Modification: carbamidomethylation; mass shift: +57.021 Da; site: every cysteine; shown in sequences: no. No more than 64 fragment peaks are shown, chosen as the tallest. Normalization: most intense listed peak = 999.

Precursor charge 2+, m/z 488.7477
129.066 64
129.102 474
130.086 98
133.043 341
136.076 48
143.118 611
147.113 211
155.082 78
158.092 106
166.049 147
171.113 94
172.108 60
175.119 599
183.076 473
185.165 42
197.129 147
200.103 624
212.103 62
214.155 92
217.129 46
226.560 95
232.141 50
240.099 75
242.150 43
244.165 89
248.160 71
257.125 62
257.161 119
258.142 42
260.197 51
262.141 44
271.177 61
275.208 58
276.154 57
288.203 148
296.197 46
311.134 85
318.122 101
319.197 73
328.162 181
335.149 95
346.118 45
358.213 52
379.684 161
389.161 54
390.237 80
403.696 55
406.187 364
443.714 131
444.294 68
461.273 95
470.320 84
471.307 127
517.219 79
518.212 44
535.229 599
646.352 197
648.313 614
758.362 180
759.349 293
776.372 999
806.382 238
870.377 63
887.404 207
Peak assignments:
- y1 +K, 147.113
- y2 +T, 248.160
- y3 +A, 319.197
- y4 +A, 390.237
- y5 +A, 461.273
- y7 +GQ, 646.352
- y8 +C, 806.382
- y8++, 403.696
- b2 +GI, 171.113
- y1-H2O, 129.102
- y1-NH3, 130.086
- a2, 143.118
- immonium C(cam), 133.043
Sequence: GICGQAAATK (0.99)
Modified residues: only the fixed ones; Monoisotopic mass: 975.4808 Da; Error: +0.1 ppm; Share of listed intensity explained: 24%; Backbone bonds with an ion: 7 of 9; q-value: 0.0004; From protein: Diguanylate cyclase (GGDEF) domain-containing protein (Ferpe_1152, H9UCK9); Species: Fervidobacterium pennivorans; Precursor neutral mass: 975.481 Da

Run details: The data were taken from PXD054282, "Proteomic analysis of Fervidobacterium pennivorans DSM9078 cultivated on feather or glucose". Derived from Fervidobacterium pennivorans DSM 9078. Digest: trypsin. The mass spectrometer was Orbitrap Exploris 480.